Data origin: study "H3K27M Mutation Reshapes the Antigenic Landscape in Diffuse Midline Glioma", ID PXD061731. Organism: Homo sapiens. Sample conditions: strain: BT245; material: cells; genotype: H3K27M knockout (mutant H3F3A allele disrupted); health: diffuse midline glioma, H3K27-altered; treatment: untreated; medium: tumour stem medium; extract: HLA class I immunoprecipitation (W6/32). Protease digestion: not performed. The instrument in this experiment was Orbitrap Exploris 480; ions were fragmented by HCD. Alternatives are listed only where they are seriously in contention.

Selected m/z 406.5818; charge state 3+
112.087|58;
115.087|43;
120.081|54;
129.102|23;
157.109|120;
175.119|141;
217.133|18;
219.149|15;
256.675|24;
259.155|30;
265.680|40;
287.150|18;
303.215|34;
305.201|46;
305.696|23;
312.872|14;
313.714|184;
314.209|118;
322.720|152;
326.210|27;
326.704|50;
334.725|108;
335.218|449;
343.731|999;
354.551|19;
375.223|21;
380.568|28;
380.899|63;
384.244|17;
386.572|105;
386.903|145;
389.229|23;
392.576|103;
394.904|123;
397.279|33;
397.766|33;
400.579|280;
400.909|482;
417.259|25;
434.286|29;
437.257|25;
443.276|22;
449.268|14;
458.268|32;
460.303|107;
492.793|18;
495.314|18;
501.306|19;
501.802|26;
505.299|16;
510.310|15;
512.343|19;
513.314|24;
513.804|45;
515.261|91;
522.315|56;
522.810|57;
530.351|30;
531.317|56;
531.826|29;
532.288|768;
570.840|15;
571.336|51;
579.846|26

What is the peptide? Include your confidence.
1. RFLDARRKR (98%)

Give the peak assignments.
112.087	immonium R-NH3
120.081	immonium F
157.109	y1-H2O
175.119	y1
287.150	b2-NH3
303.215	y2
335.218	y5-NH3²⁺
343.731	y5²⁺
354.551	y8³⁺
384.244	int ARR
400.579	parent-H2O³⁺
400.909	parent-NH3³⁺
417.259	b3
458.268	b7²⁺
512.343	int ARRK
513.314	b8-H2O²⁺
513.804	b8-NH3²⁺
515.261	b4-NH3
522.315	b8²⁺
522.810	y8-NH3²⁺
531.317	y8²⁺
532.288	b4